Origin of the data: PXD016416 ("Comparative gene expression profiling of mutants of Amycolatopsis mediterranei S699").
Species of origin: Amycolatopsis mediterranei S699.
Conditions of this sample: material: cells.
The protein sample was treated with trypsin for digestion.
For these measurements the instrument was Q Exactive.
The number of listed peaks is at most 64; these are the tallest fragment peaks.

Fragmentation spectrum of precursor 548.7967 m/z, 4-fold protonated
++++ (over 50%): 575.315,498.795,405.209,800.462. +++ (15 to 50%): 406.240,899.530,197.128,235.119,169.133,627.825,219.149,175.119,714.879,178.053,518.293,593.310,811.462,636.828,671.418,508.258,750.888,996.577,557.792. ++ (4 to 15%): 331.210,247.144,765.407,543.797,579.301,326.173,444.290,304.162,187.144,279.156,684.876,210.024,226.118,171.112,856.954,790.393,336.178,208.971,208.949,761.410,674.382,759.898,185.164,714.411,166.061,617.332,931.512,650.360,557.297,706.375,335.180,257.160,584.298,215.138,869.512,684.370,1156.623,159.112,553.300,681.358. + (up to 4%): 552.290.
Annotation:
mz,ion
175.119,y(1)+
219.149,a(2)+
247.144,b(2)+
279.156,y(5)-H2O++
304.162,y(2)+
405.209,y(3)+
518.293,y(4)+
552.290,b(5)+
575.315,y(5)+
674.382,y(6)+
750.888,b(14)-H2O++
759.898,b(14)++
761.410,y(7)+
931.512,y(9)+
1156.623,y(11)+
Assignment: FVPHAVFTHPQVASVGLTER, probability 99%
Precursor error: +1.8 ppm
Backbone bonds with an ion: 11 of 19
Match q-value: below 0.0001
Likely interfering peptide: VPVENLIGVR, charge 2, m/z 548.33; its peaks: b(2)+ 197.128, y(3)+ 331.210, y(4)+ 444.290, y(6)+ 671.418, y(7)+ 800.462, y(8)+ 899.530, y(9)+ 996.577